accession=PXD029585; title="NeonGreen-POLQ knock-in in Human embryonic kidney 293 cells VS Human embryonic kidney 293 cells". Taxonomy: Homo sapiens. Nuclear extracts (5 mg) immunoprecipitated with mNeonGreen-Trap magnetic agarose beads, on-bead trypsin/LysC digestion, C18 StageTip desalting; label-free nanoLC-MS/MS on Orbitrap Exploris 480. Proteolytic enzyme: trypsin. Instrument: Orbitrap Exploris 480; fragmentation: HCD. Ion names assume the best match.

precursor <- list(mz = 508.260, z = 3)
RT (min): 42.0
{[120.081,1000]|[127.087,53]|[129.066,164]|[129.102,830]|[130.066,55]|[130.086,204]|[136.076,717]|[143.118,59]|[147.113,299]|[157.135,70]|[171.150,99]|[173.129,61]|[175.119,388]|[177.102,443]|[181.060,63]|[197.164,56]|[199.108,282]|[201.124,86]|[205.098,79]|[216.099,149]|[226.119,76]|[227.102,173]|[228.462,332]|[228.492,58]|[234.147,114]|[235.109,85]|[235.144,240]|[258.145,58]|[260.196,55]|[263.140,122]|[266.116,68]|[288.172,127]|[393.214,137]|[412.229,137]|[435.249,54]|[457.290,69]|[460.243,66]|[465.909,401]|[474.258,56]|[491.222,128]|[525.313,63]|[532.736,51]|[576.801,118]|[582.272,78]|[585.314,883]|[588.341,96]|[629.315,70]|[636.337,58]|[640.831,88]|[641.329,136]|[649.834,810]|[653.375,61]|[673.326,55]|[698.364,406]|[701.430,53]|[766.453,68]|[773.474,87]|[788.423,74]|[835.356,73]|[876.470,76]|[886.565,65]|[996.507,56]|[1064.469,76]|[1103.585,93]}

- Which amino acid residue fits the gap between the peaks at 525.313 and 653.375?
  Here the gap is 128.062, a match for glutamine (Q) with its residue mass of 128.059.

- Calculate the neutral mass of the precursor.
  Subtract 1.00728 from the m/z and multiply the result by 3: 1521.758 Da.

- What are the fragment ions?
  147.113,y1 +K
412.229,y3 +HQ
525.313,y4 +I
653.375,y5 +Q
766.453,y6 +L
1103.585,y9 +SSY
205.098,b2 +GF
129.102,y1-H2O
130.086,y1-NH3
258.145,y2-NH3
636.337,y5-NH3
177.102,a2
120.081,imm F
136.076,imm Y

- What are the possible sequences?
  * GFSQSSYLQIHQK [0.99]